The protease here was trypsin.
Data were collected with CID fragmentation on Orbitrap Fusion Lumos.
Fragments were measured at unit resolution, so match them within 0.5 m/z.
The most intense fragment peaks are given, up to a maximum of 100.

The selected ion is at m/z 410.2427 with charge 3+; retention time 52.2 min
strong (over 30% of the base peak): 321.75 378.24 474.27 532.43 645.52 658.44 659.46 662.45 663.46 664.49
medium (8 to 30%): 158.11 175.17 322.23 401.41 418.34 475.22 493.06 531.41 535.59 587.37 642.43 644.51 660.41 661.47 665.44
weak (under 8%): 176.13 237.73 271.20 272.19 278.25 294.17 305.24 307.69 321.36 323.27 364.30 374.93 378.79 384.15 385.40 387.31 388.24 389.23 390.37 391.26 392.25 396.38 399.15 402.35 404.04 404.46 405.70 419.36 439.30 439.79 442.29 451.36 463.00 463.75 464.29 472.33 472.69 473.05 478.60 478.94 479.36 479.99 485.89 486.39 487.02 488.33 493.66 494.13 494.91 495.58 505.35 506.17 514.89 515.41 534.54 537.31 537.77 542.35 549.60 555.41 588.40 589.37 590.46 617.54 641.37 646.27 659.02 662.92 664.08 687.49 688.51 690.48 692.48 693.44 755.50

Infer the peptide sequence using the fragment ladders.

The neutral mass calculated from the precursor m/z 410.2427 and charge 3+ is 1227.706 Da.

The y-ion series, read from the C-terminus, with a start of 19.018 (water plus a proton):
y1 175.17: +156.15 = R
y(n) 474.27: +299.10 = perhaps L/I + W (order unknown)
y(n) 587.37: +113.10 = L/I
Delta mass, final y ion to intact peptide (MH+): 641.34 = unidentified residues

b series, N-terminal end first, starting from the mass of a proton (1.007):
b1 392.25: +391.24 = S with the terminal +304.21
b2 505.35: +113.10 = L/I
b3 642.43: +137.08 = H
b4 755.50: +113.07 = L/I

What the steps support is (+304.21)-SLHL[299.10 Da]R; they leave the rest open. I and L are not distinguished.

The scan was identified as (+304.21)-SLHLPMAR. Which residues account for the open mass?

PMA accounts for the 299.10 gap (calc. 299.130).
Calculated mass 1227.708 Da; observed 1227.706 Da.

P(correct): 90%
Explained peaks:
  175.17 y1
  474.27 y4
  587.37 y5
  392.25 b1
  505.35 b2
  642.43 b3
  321.75 b3(2+)
  755.50 b4
  378.24 b4(2+)
  158.11 y1-17
  475.22 y4 iso1
  506.17 b2 iso1
  588.40 y5 iso1